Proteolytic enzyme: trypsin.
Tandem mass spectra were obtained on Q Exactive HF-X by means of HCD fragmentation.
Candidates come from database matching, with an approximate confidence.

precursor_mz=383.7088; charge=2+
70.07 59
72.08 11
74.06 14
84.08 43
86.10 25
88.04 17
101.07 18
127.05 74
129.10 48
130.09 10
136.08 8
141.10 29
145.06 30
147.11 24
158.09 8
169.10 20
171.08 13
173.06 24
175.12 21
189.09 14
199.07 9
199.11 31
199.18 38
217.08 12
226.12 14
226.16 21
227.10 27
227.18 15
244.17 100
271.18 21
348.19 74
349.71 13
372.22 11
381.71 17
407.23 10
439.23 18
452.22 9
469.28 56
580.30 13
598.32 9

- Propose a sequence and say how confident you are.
  APEPQPK - 99%

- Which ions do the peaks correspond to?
  70.07 P immonium; 84.08 K-NH3 immonium; 101.07 Q immonium; 129.10 y1-H2O; 130.09 y1-NH3; 141.10 a2; 147.11 y1; 169.10 b2; 226.16 y2-H2O; 244.17 y2; 348.19 y6^2+; 372.22 y3; 469.28 y4; 598.32 y5

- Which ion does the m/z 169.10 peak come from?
  Peak at m/z 169.10, assigned b2: the first 2 residues (AP), charge 1+.

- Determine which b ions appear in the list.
  b2.

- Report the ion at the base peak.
  m/z 244.17 is identified as y2, representing the last 2 residues (PK), charge 1+.

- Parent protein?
  Uncharacterized protein (Esi_0010_0114, D8LC15), residues 117 to 123.